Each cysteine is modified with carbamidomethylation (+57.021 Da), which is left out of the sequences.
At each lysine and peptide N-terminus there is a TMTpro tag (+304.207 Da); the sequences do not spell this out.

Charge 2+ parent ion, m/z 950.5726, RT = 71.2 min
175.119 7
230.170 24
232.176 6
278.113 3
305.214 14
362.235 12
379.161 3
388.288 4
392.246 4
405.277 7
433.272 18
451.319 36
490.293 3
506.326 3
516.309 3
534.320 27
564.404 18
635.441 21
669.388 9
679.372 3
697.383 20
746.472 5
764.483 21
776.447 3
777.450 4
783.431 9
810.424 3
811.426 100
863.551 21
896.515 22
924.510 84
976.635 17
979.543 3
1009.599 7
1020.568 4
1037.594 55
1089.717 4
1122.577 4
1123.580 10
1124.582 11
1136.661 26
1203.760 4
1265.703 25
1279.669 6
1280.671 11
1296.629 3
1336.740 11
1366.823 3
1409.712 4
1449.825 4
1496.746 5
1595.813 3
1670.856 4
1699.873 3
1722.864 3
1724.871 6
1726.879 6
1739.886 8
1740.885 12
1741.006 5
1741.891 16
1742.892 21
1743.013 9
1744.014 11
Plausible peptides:
- TQLVLYENALK (prob. 55%)
- TQLVLYNEALK (prob. 40%)
The order of two neighbouring residues is in doubt.
Fragment ions for the first candidate:
ion	m/z
y1	451.319
y2	564.404
y3	635.441
y9	1366.823
b2	534.320
b4	746.472
b8	1265.703
b9	1336.740
b10	1449.825
y7-H2O	1136.661
b2-H2O	516.309
a2	506.326
intact tag	305.214

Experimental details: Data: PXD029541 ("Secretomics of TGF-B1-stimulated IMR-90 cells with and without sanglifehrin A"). The material is from Homo sapiens. Conditions of this sample: strain: IMR-90; material: lung fibroblast culture supernatant (secretome); method: TMT multiplexed, Orbitrap Fusion Lumos; extract: tryptic peptides. The peptides result from digestion with trypsin.